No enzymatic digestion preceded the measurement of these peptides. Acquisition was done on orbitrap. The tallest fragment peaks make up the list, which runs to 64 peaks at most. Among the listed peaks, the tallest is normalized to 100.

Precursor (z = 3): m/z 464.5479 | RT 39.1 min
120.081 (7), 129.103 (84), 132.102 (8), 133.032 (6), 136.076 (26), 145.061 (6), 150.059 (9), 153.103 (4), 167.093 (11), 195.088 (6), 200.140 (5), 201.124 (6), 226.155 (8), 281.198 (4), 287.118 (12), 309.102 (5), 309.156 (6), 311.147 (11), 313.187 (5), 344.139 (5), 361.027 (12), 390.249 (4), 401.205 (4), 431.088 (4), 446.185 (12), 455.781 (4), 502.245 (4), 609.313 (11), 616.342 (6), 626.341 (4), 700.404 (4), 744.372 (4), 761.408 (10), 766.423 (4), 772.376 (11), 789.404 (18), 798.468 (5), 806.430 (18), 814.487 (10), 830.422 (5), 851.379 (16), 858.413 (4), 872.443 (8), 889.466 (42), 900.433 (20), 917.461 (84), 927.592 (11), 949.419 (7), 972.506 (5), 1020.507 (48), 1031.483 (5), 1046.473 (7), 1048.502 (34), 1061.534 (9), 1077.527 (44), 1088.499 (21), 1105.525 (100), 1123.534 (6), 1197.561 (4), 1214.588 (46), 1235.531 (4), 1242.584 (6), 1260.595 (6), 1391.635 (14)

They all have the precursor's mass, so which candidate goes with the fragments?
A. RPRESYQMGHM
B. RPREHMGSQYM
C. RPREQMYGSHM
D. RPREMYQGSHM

(A)
How many b and y ions match? 10 for A, 3 for B, 5 for C and 5 for D.

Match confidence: 0.99
Matched peaks:
| m/z | ion |
|---|---|
| 136.08 | imm(Y) |
| 150.06 | y1 |
| 287.12 | y2 |
| 344.14 | y3 |
| 609.31 | b5-NH3 |
| 626.34 | b5 |
| 761.41 | a6 |
| 772.38 | b6-NH3 |
| 789.40 | b6 |
| 889.47 | a7 |
| 900.43 | b7-NH3 |
| 917.46 | b7 |
| 1020.51 | a8 |
| 1031.48 | b8-NH3 |
| 1048.50 | b8 |
| 1077.53 | a9 |
| 1088.50 | b9-NH3 |
| 1105.53 | b9 |
| 1214.59 | a10 |
| 1235.53 | y10 |
| 1242.58 | b10 |
| 1391.64 | parent |